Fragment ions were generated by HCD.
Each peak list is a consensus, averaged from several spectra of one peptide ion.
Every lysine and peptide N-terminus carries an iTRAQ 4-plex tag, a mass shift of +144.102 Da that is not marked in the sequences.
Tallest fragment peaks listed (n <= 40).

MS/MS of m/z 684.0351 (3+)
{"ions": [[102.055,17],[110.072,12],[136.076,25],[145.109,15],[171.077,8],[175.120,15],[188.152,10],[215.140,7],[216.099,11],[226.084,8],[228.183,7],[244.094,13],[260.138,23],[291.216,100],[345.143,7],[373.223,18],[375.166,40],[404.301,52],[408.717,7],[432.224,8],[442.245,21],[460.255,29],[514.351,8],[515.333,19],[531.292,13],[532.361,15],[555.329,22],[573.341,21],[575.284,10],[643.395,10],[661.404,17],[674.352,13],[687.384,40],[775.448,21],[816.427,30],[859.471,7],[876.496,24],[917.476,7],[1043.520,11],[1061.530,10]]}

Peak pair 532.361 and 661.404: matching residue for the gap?
The residue mass of glutamate (E) is 129.043, which matches the gap of 129.043.

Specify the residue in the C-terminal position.
K (lysine).

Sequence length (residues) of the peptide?
The peptide is 16 residues long.

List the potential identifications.
DLSLNETSGLTNEQLK [0.99]

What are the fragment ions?
imm(E) = 102.055; tag ion = 145.109; LT internal = 215.140; TN internal = 216.099; NE-H2O internal = 226.084; NE internal = 244.094; b1 = 260.138; y1 = 291.216; NET internal = 345.143; b2 = 373.223; y2 = 404.301; b3-H2O = 442.245; b3 = 460.255; y3-H2O = 514.351; y3-NH3 = 515.333; y3 = 532.361; b4-H2O = 555.329; b4 = 573.341; y4-H2O = 643.395; y4 = 661.404; b5 = 687.384; y5 = 775.448; b6 = 816.427; y6-NH3 = 859.471; y6 = 876.496; b7 = 917.476; b9-H2O = 1043.520; b9 = 1061.530

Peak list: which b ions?
b1, b2, b3, b4, b5, b6, b7 and b9.

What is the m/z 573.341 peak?
Peak m/z 573.341 -> b4: the first 4 residues (DLSL), charge 1+.

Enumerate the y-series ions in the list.
y1, y2, y3, y4, y5 and y6.